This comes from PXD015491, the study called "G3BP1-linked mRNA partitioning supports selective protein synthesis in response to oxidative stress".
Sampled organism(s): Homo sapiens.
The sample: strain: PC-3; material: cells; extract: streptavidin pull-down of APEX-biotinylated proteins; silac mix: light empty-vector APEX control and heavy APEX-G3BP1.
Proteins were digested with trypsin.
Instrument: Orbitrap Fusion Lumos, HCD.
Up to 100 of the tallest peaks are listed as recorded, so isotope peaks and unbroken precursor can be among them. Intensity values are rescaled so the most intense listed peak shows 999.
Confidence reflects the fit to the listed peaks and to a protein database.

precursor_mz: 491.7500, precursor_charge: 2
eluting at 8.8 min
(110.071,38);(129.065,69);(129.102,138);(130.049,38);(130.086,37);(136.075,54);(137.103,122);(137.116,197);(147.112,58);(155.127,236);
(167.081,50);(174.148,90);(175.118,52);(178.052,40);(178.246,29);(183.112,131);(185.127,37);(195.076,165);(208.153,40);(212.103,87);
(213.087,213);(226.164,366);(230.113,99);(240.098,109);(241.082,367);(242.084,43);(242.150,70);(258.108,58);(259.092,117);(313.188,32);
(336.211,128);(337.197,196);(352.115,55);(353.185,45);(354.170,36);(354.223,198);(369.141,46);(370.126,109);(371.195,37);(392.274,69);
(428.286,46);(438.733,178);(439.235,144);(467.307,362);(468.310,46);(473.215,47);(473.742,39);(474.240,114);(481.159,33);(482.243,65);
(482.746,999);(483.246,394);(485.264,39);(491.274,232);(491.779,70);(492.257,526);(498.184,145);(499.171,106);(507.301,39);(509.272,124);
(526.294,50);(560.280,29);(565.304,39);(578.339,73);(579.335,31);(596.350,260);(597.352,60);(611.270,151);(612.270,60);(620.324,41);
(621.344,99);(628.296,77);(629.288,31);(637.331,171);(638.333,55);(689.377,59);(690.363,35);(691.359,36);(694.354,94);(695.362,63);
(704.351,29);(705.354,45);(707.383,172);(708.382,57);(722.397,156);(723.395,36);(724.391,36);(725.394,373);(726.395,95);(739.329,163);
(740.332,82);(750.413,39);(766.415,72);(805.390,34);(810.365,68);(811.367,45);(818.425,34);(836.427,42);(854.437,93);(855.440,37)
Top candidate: QEEELQAK(+8)
Assignment confidence: firm
Chemical formula: C34[13C]6H67N9[15N]2O17
Error: -0.4 ppm
Cleavages seen: 7 of 7
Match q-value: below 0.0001
From protein: Myosin-10 (MYH10, P35580)
Species: Homo sapiens
Neutral mass: 981.485 Da
Residues whose order the peaks leave open: none
Annotated peaks: 155.127 (y1); 226.164 (y2); 354.223 (y3); 467.307 (y4); 596.350 (y5); 725.394 (y6); 854.437 (y7); 258.108 (b2); 137.116 (y1-18); 208.153 (y2-18); 336.211 (y3-18); 337.197 (y3-17); 578.339 (y5-18); 707.383 (y6-18); 836.427 (y7-18); 240.098 (b2-18); 241.082 (b2-17); 369.141 (b3-18); 370.126 (b3-17); 498.184 (b4-18); 499.171 (b4-17); 611.270 (b5-18); 739.329 (b6-18); 810.365 (b7-18); 230.113 (a2); 482.746 (precursor-18(2+)); 242.150 (int LQ); 259.092 (int EE); 313.188 (int LQA); 353.185 (int ELQ-18); 371.195 (int ELQ); 242.084 (b2-17 isotope); 468.310 (y4 isotope); 483.246 (precursor-18(2+) isotope); 597.352 (y5 isotope); 612.270 (b5-18 isotope); 708.382 (y6-18 isotope); 726.395 (y6 isotope); 740.332 (b6-18 isotope); 811.367 (b7-18 isotope); 855.440 (y7 isotope)